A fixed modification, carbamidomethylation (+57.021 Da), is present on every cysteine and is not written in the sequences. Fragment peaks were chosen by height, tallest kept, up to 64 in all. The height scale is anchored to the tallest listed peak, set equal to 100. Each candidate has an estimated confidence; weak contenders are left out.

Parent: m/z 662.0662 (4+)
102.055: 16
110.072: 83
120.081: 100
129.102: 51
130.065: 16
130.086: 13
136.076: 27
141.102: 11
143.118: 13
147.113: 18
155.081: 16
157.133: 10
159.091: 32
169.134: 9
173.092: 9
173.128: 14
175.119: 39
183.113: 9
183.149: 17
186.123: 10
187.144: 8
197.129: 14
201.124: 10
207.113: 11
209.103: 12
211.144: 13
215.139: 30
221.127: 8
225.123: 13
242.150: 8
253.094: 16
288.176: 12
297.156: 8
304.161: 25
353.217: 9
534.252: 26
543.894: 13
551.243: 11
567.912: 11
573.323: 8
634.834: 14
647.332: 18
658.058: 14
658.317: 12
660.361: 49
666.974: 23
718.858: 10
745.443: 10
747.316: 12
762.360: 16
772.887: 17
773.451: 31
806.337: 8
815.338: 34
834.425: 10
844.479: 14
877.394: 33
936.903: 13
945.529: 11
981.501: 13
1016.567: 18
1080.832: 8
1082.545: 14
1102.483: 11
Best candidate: RIWFGIATAHDFESHDDITEER
Confidence: 99%
Alternatives: n/a
Modifications: none; Molecular formula: C117H169N33O38; Precursor error: +1.9 ppm; Matched intensity: 63%
Explained peaks: 120.08 = F immonium; 110.07 = H immonium; 660.36 = b5; 175.12 = y1; 815.34 = y13 2+; 877.39 = y7; 159.09 = W immonium; 773.45 = b6; 215.14 = int IT; 534.25 = y4; 304.16 = y2; 666.97 = b17 3+; 647.33 = y5; 1016.57 = b9; 772.89 = b13 2+; 253.09 = int HD; 102.06 = E immonium; 155.08 = int AT-H2O; 762.36 = y6; 634.83 = b11 2+; 197.13 = int IT-H2O; 844.48 = b7; 936.90 = y16 2+; 543.89 = y13 3+; 209.10 = int AH; 551.24 = y9 2+; 945.53 = b8; 173.09 = int AT; 187.14 = int IT-CO; 806.34 = y13-H2O 2+; 242.15 = int GIA

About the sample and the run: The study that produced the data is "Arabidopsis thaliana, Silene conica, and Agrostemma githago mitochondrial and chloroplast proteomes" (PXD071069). Sample conditions: organism: Arabidopsis thaliana; strain: Col-0; material: purified chloroplasts from rosette leaves; time: about 9 weeks after sowing; medium: potting mix, short day (10 h light); extract: PreOmics iST lysis, S-trap tryptic digest. Digestion protease: trypsin. Mass spectrometer Q Exactive HF, fragmentation HCD.